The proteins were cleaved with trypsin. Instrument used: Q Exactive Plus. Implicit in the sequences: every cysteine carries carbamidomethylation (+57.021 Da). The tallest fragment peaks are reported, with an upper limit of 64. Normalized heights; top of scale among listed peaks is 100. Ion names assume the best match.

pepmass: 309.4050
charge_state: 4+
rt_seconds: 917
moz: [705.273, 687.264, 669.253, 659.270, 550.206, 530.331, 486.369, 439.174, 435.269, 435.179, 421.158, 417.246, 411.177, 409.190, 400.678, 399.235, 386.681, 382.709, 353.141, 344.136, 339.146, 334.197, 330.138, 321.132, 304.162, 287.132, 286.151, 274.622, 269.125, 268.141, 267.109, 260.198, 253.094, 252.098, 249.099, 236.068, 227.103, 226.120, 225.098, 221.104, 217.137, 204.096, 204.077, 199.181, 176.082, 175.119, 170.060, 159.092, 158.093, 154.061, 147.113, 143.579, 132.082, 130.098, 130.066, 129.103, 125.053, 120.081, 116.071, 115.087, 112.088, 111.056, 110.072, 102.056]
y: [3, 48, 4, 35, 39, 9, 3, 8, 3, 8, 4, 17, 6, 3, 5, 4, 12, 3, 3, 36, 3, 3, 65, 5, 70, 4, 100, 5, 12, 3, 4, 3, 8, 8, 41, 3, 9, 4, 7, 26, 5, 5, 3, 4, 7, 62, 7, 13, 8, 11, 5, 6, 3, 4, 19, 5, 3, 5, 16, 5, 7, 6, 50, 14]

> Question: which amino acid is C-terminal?
Arginine, R.

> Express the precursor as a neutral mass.
The calculation (m/z − 1.00728) × 4 returns 1233.591 Da.

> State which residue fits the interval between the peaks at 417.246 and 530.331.
The spacing of 113.085 matches leucine or isoleucine (L/I), whose residue mass is 113.084.

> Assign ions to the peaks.
175.119 y1 +R
304.162 y2 +E
417.246 y3 +L
530.331 y4 +L
334.197 y5 2+ +H
267.109 b2 +EH
705.273 b5 +WDH
353.141 b5 2+
158.093 y1-NH3
286.151 y2-H2O
287.132 y2-NH3
143.579 y2-H2O 2+
399.235 y3-H2O
382.709 y6-H2O 2+
249.099 b2-H2O
125.053 b2-H2O 2+
435.179 b3-H2O
550.206 b4-H2O
687.264 b5-H2O
344.136 b5-H2O 2+
400.678 b6-H2O 2+
102.056 a1
225.098 internal DH-CO
253.094 internal DH
439.174 internal HWD
110.072 Imm-H
112.088 Imm-R-NH3
159.092 Imm-W

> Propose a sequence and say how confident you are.
EHWDHLLER (0.99)

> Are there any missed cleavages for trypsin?
It has none.

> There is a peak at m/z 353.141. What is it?
The peak at m/z 353.141 belongs to b5 2+, i.e. the first 5 residues (EHWDH), charge 2+.

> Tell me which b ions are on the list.
b2 and b5.